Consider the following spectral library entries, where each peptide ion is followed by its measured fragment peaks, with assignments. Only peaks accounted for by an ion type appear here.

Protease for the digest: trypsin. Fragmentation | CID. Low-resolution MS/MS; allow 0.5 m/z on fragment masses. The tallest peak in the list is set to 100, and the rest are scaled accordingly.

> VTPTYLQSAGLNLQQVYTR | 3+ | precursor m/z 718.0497
<pre>
mz[276.16]=17.5 (y2)
mz[439.22]=39.6 (y3)
mz[538.13]=24.3 (y4)
mz[596.37]=18.9 (y10(2+))
mz[666.59]=39.6 (y5 or y12-18(2+))
mz[675.40]=63.8 (b6 or y12(2+))
mz[679.89]=28.1 (b13(2+))
mz[739.64]=30.9 (y13(2+))
mz[794.36]=29.0 (y6)
mz[795.28]=17.3 (y6 isotope)
mz[796.04]=36.5 (y14(2+))
mz[803.38]=18.8 (b7)
mz[857.49]=58.3 (b16(2+))
mz[877.90]=21.5 (y15(2+))
mz[890.48]=15.9 (b8)
mz[939.46]=37.6 (b17(2+))
mz[976.29]=100.0 (y17(2+))
</pre>
P(correct): 0.99